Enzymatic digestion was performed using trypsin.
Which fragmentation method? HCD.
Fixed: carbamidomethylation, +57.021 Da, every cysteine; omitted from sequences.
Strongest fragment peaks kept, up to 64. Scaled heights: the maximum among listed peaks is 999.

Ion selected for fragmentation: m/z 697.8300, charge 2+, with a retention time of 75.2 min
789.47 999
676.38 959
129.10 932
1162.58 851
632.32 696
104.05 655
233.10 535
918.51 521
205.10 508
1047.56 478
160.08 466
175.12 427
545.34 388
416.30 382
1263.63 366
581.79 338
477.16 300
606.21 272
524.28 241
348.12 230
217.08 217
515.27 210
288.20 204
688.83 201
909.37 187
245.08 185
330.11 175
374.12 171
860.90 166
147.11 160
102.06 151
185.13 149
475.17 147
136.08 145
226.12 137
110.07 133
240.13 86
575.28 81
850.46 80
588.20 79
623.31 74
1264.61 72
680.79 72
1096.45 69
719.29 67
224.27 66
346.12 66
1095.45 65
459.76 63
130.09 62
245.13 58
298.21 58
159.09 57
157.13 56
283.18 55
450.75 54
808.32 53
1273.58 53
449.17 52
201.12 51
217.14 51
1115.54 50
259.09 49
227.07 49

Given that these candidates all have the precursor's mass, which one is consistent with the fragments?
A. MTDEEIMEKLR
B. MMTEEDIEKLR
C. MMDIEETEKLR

MTDEEIMEKLR (A).

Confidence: fairly confident, 90%
Ion assignments: 175.12 is y1; 288.20 is y2; 416.30 is y3; 545.34 is y4; 676.38 is y5; 789.47 is y6; 918.51 is y7; 459.76 is y7^2; 1047.56 is y8; 524.28 is y8^2; 1162.58 is y9; 581.79 is y9^2; 1263.63 is y10; 632.32 is y10^2; 233.10 is b2; 348.12 is b3; 477.16 is b4; 606.21 is b5; 719.29 is b6; 450.75 is y7-18^2; 515.27 is y8-18^2; 623.31 is y10-18^2; 330.11 is b3-18; 588.20 is b5-18; 205.10 is a2; 449.17 is a4; 688.83 is precursor-18^2; 217.08 is int. TD; 217.14 is int. IM-28; 227.07 is int. DE-18; 245.08 is int. DE; 245.13 is int. IM; 259.09 is int. EE; 346.12 is int. TDE; 374.12 is int. DEE; 475.17 is int. TDEE; 102.06 is imm. E; 104.05 is imm. M